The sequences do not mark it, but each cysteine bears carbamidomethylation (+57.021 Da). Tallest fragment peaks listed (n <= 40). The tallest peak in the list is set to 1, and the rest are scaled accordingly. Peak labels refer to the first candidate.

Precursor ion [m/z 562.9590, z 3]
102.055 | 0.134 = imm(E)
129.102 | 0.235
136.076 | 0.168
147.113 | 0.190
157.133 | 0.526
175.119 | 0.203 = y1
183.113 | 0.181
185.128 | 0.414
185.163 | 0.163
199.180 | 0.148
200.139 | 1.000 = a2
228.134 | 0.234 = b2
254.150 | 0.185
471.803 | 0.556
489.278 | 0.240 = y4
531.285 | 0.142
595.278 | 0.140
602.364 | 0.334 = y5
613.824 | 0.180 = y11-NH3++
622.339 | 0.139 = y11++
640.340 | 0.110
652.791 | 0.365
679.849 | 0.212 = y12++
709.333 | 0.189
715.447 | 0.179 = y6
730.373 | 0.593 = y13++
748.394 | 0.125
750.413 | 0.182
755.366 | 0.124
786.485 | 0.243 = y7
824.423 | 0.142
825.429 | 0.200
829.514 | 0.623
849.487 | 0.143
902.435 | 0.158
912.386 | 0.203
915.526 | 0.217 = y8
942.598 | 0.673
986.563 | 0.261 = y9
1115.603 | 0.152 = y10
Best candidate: NLTDQEAEAIIAKDR
Confidence: secure, 99%
Modifications: none
Monoisotopic mass: 1685.8584 Da
Precursor error: -1.9 ppm
Bonds covered: 11 of 14
Measured neutral mass: 1685.855 Da
Residues whose order the peaks leave open: N1-L2, A12-D14

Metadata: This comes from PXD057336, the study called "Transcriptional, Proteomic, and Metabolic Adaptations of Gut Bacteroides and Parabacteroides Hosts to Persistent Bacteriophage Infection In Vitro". Proteins were digested with trypsin. Spectra were acquired by HCD fragmentation; the instrument was Orbitrap Exploris 480.